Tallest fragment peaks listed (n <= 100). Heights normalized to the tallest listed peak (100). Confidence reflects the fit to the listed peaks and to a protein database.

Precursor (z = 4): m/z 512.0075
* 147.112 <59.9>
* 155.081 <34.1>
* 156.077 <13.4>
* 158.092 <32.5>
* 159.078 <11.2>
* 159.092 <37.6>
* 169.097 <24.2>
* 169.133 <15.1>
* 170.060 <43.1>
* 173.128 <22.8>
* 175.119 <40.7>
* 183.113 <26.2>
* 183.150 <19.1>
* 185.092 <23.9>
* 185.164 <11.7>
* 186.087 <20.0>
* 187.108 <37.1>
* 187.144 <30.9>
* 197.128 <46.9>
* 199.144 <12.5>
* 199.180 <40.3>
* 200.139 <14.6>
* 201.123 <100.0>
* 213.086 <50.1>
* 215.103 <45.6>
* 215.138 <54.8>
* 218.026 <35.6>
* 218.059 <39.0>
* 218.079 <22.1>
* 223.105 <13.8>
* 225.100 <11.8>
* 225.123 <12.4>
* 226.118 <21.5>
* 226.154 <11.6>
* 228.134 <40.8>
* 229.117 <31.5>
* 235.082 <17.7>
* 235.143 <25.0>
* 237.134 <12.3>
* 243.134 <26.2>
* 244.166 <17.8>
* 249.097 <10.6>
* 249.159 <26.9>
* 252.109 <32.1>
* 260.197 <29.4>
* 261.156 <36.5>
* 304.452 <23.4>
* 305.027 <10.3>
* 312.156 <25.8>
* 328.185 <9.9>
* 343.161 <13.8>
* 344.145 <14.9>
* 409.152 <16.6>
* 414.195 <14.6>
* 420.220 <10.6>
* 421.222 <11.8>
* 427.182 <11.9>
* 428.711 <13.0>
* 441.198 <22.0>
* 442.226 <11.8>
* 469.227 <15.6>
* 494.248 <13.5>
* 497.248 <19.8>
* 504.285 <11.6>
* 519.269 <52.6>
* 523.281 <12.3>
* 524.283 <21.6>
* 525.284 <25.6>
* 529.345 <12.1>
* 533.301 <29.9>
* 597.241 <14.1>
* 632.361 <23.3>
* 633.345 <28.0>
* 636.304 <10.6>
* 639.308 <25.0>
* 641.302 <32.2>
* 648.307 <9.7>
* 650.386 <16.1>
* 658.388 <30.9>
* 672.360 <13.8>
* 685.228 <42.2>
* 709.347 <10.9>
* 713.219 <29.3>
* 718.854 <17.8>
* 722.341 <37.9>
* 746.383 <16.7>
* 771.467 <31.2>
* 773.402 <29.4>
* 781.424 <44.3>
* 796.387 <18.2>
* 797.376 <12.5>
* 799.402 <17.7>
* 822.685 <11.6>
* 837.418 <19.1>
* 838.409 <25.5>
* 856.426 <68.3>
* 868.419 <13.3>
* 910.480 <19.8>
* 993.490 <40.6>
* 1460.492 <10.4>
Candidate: VDINAPDVEVHGPDW[+3.9949]HLK
Confidence in the match: unlikely, 35%
Lower-ranked matches: n/a
Observed mass: 2044.001 Da
Peak identities:
y1 147.112
W immonium 159.092
a2 187.108
b2 215.103
y2 260.197
b3 328.185
y7++ 428.711
b4 442.226
y8++ 497.248
y12-H2O++ 709.347
y6 799.402
y7-H2O 838.409
y7 856.426
y8 993.490

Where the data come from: The sample is from Homo sapiens. Experimental condition: material: cells; extract: streptavidin pull-down of biotinylated proteins. enzyme=trypsin. MS instrument: Q Exactive HF. Charge deconvolution was applied to those fragments whose charge was readable.